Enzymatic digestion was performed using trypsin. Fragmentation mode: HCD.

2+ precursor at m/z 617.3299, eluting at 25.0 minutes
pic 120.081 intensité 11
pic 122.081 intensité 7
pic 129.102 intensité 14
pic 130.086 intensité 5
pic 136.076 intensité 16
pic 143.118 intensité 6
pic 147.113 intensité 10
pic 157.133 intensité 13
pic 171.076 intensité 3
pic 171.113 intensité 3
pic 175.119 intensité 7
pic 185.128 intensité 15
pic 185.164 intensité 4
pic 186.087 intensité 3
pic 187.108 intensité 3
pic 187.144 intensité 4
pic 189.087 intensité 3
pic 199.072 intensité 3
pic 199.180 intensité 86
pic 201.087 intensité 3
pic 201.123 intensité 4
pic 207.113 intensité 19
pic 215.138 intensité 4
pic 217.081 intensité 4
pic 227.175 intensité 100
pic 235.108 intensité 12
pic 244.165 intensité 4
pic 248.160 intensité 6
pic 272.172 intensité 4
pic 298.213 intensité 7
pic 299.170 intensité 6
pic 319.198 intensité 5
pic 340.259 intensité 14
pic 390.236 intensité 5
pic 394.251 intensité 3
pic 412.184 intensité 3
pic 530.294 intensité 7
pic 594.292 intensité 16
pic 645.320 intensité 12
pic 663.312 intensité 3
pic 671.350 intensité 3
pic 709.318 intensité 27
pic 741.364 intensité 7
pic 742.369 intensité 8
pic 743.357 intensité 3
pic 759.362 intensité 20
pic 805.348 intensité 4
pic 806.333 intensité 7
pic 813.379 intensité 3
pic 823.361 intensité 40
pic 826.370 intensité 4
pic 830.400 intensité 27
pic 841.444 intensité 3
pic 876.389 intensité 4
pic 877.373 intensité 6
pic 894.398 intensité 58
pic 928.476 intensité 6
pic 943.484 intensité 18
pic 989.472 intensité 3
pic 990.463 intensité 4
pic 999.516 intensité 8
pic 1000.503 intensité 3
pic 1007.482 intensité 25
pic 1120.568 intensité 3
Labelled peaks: 147.113 = y1, 248.160 = y2, 319.198 = y3, 390.236 = y4, 594.292 = y6, 709.318 = y7, 823.361 = y8, 412.184 = y8^2, 894.398 = y9, 1007.482 = y10, 1120.568 = y11, 227.175 = b2, 340.259 = b3, 129.102 = y1-H2O, 130.086 = y1-NH3, 530.294 = y6-CH4SO, 645.320 = y7-CH4SO, 759.362 = y8-CH4SO, 805.348 = y8-H2O, 806.333 = y8-NH3, 830.400 = y9-CH4SO, 876.389 = y9-H2O, 877.373 = y9-NH3, 943.484 = y10-CH4SO, 989.472 = y10-H2O, 990.463 = y10-NH3, 199.180 = a2, 157.133 = int. IA-CO, 185.128 = int. IA, 186.087 = int. AN, 298.213 = int. LIA, 299.170 = int. IAN
Plausible peptides:
* LLIANN(+0.98)GM(+15.99)AATK 99%
Monoisotopic mass: 1232.6435 Da
Observed mass: 1232.645 Da